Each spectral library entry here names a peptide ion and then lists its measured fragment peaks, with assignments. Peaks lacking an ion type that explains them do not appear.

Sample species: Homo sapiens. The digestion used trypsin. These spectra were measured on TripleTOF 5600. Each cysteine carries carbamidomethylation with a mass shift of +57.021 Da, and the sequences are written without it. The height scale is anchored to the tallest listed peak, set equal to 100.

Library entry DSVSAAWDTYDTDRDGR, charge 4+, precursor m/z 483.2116
136.074 31.7 "Y immonium"
159.093 51.1 "W immonium"
175.068 23.3 "a(2)"
203.066 31.7 "b(2)"
217.085 21.4 "internal DT"
230.116 27.4 "internal SAA"
232.143 89.8 "y(2)"
252.139 19.3 "y(4)++"
258.128 20.0 "internal AW"
284.130 37.2 "b(3)-H2O"
347.164 17.5 "y(3)"
360.177 41.0 "y(6)++"
417.692 26.3 "y(7)++"
442.197 25.3 "b(5)-H2O"
486.247 30.2 "y(4)-NH3"
499.230 68.9 "y(8)++"
513.231 22.1 "b(6)-H2O"
531.249 31.1 "b(6)"
549.744 52.6 "y(9)++"
550.253 19.5 "y(9)++ isotope"
598.243 17.4 "y(10)-H2O++"
607.268 100.0 "y(10)++"
700.305 49.1 "y(11)++"
702.304 25.2 "y(6)-NH3"
726.820 20.3 "y(12)-H2O++"
771.348 23.5 "y(13)++"
Confidence: firm